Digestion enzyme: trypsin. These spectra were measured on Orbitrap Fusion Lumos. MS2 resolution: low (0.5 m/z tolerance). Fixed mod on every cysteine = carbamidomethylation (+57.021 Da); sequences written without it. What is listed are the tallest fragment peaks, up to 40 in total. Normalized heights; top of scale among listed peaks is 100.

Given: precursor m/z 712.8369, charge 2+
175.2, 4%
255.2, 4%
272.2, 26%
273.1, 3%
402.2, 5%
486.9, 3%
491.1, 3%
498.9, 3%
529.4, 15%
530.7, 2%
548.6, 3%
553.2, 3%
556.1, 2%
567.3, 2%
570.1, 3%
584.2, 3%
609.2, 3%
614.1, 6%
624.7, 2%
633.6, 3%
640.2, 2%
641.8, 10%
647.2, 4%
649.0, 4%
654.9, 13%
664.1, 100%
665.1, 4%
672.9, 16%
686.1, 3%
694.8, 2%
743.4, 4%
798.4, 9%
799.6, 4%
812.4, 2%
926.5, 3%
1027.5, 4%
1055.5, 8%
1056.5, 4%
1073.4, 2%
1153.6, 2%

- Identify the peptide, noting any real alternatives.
  TSGRLS(ph)VDQEPR
Assignment confidence: very likely, 95%

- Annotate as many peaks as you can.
    664.1 precursor-H3PO4^2
  272.2 y2
  529.4 y4
  798.4 b8-H3PO4
  1055.5 b10-H3PO4
  402.2 b4
  743.4 y6
  175.2 y1
  1056.5 b10-H3PO4+i
  255.2 y2-NH3
  584.2 b6-H3PO4
  926.5 b9-H3PO4
  812.4 y7-H3PO4
  1153.6 b10

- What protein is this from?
  Protein ECM21 (ECM21, P38167), residues 135 to 146.

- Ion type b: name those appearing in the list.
  b4 and b10.

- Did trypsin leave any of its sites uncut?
  1 in total, after R4.